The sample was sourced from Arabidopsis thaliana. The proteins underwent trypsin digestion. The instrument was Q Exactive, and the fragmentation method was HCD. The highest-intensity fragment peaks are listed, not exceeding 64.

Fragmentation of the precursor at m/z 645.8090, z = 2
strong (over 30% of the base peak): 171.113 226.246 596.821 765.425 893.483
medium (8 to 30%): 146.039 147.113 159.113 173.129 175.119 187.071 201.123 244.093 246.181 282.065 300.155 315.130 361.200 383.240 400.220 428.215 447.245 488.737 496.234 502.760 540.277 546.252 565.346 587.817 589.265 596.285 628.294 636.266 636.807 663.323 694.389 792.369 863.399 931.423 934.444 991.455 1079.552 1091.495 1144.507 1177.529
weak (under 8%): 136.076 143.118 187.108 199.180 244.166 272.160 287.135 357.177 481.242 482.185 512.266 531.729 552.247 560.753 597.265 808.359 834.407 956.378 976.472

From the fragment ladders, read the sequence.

A precursor at m/z 645.8090 with charge 2+ means a neutral mass of 1289.603 Da.

y series | from C-terminus | start H2O + H+ (19.018):
y1 147.113: +128.095 = K
y2 246.181: +99.068 = V
y3 383.240: +137.059 = H
y 663.323: +280.083 = an open gap
y 792.369: +129.046 = E
y 863.399: +71.030 = A
y 934.444: +71.045 = A
y 991.455: +57.011 = G
y 1177.529: +186.074 = perhaps W, or A + D, or E + G (order unknown)
Delta mass, final y ion to intact peptide (MH+): 113.08 = L/I

b series, read from the N-terminus, starting from a proton (1.007):
b2 171.113: +170.106 = perhaps A + V, or G + L/I (order unknown)
b3 300.155: +129.042 = E
b4 357.177: +57.022 = G
b5 428.215: +71.038 = A
b7 628.294: +200.079 = perhaps A + E (order unknown)
b 1144.507: +516.213 = an open gap
Spacing between the final b ion and MH+ minus water: 128.09 = K

Across the two ladders, b 171.113 to the complement of y 1177.529: 57.02 = G

Combined: LGEGAAE<gap 280.083>HVK. These steps give only the mass of each gap. L = Leu or Ile.

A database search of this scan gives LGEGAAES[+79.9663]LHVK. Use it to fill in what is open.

- S[+79.9663]L: calculated 280.082, observed 280.083
The peptide's calculated mass is 1289.602 Da.

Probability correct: 0.99
Interpreted peaks: 147.113 -> y1, 246.181 -> y2, 383.240 -> y3, 663.323 -> y5, 792.369 -> y6, 863.399 -> y7, 934.444 -> y8, 991.455 -> y9, 496.234 -> y9 2+, 560.753 -> y10 2+, 1177.529 -> y11, 589.265 -> y11 2+, 171.113 -> b2, 300.155 -> b3, 357.177 -> b4, 428.215 -> b5, 628.294 -> b7, 1144.507 -> b11, 565.346 -> y5-H3PO4, 694.389 -> y6-H3PO4, 765.425 -> y7-H3PO4, 893.483 -> y9-H3PO4, 447.245 -> y9-H3PO4 2+, 552.247 -> y10-NH3 2+, 1079.552 -> y11-H3PO4, 540.277 -> y11-H3PO4 2+, 481.242 -> b6-H2O, 143.118 -> a2, 272.160 -> a3, 400.220 -> a5, 596.821 -> p-H3PO4 2+, 636.807 -> p-H2O 2+, 187.071 -> int(GE), 244.093 -> int(GEG), 315.130 -> int(GEGA)